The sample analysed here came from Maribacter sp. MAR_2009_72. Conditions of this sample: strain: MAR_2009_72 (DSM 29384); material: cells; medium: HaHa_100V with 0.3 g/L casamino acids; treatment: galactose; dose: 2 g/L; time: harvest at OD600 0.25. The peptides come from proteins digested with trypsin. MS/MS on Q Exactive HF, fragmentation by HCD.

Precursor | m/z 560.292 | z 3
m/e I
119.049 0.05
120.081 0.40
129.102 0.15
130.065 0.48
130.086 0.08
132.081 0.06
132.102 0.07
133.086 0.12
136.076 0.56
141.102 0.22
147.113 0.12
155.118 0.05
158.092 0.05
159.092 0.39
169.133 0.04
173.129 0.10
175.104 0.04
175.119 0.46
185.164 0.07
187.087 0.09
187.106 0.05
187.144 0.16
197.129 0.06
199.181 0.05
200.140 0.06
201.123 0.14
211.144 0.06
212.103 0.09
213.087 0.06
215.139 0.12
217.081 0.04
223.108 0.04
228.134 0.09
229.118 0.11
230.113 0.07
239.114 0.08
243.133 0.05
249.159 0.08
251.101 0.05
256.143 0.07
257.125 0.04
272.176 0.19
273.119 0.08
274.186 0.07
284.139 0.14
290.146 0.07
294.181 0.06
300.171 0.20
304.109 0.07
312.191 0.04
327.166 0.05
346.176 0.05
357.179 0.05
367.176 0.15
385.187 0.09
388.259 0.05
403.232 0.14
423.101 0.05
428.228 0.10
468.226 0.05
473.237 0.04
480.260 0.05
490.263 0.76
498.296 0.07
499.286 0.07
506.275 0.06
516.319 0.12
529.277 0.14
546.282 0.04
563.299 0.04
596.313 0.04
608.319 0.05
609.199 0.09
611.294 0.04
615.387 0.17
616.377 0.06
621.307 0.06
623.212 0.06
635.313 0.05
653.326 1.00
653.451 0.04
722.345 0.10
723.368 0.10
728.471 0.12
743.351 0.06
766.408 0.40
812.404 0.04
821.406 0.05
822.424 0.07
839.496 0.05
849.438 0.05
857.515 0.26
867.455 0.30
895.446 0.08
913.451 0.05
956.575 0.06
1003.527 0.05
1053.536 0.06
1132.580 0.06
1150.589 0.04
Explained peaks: y1 +R = 175.119 | y2 +D = 290.146 | y3 +L = 403.232 | y4 +S = 490.263 | y5 +Y = 653.326 | y5(2+) = 327.166 | y6 +L = 766.408 | y7 +T = 867.455 | y8 +W = 1053.536 | y9 +P = 1150.589 | b2 +LW = 300.171 | b3 +Q = 428.228 | b4 +T = 529.277 | b6 +PW = 812.404 | b7 +T = 913.451 | y1-NH3 = 158.092 | y2-NH3 = 273.119 | y4-NH3 = 473.237 | y5-H2O = 635.313 | y7-H2O = 849.438 | y9-H2O = 1132.580 | b5-H2O = 608.319 | b7-H2O = 895.446 | a2 = 272.176 | int SL-CO = 173.129 | int TL-CO = 187.144 | int TL-H2O = 197.129 | int SL = 201.123 | int QT-H2O = 212.103 | int TL = 215.139 | int YS-CO = 223.108 | int LD = 229.118 | int QT = 230.113 | int YS = 251.101 | int PW-CO = 256.143 | int PW = 284.139 | int TPW-H2O = 367.176 | int TPW = 385.187 | imm Y = 136.076 | imm W = 159.092
ID: LWQTPWTLYSLDR (99%)
Modifications: none
Elemental formula: C80H115N19O21
Calculated mass: 1677.8515 Da
Backbone bonds with an ion: 11 of 12
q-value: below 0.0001
Measured neutral mass: 1677.854 Da
Probably co-isolated: THQPFMLVTDMSLR/3 at m/z 559.28, with b2 = 239.114 | y4 = 506.275 | b5 = 611.294 | y5 = 621.307 | y6 = 722.345